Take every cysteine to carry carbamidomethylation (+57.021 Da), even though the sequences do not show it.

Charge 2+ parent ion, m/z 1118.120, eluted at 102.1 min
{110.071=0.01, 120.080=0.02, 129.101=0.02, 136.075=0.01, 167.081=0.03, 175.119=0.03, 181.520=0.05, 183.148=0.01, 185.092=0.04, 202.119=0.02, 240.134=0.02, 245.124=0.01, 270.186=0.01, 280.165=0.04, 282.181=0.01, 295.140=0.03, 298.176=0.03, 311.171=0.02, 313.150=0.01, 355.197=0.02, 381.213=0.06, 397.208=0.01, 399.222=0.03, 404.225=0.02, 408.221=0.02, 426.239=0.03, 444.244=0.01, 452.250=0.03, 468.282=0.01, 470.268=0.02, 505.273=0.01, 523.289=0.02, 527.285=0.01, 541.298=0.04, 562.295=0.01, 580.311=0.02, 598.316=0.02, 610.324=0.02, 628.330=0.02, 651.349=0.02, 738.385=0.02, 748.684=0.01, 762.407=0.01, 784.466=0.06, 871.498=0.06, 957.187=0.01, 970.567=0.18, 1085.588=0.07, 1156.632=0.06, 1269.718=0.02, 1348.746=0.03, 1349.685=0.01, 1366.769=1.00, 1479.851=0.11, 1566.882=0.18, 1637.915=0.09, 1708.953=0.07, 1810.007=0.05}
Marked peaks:
* 175.12 = y1 +R
* 404.23 = y4 +AAS
* 784.47 = y8
* 871.50 = y9 +S
* 970.57 = y10 +V
* 1085.59 = y11 +D
* 1156.63 = y12 +A
* 1269.72 = y13 +L
* 1366.77 = y14 +P
* 1479.85 = y15 +L
* 1566.88 = y16 +S
* 1637.92 = y17 +A
* 1708.95 = y18 +A
* 1810.01 = y19 +T
* 313.15 = b4
* 426.24 = b5 +L
* 527.29 = b6 +T
* 598.32 = b7 +A
* 245.12 = y2-NH3
* 1348.75 = y14-H2O
* 295.14 = b4-H2O
* 408.22 = b5-H2O
* 580.31 = b7-H2O
* 651.35 = b8-H2O
* 167.08 = internal PS-H2O
* 185.09 = internal PS
* 280.17 = internal PSL-H2O
* 282.18 = internal PLA
* 298.18 = internal PSL
* 355.20 = internal VSPA
* 397.21 = internal PLAD
* 399.22 = internal PSLT
* 541.30 = internal PSLTAA
Top hit: GAPSLTAASLPLADVSPALVAASR (prob. 0.99)
PTMs: none; Theoretical neutral mass: 2234.2270 Da; Share of listed intensity explained: 84%; Backbone bonds with an ion: 15 of 23; Precursor neutral mass: 2234.225 Da; Order taken from the database: G1-S4, P17-V20, A21-S23

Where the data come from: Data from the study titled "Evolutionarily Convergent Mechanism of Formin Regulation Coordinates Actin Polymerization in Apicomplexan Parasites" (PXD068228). Sample organism: Toxoplasma gondii ME49. Sample conditions: strain: ME49; extract: in-gel tryptic digest. Proteolysis was carried out with trypsin. Mass spectrometer used: Orbitrap Eclipse.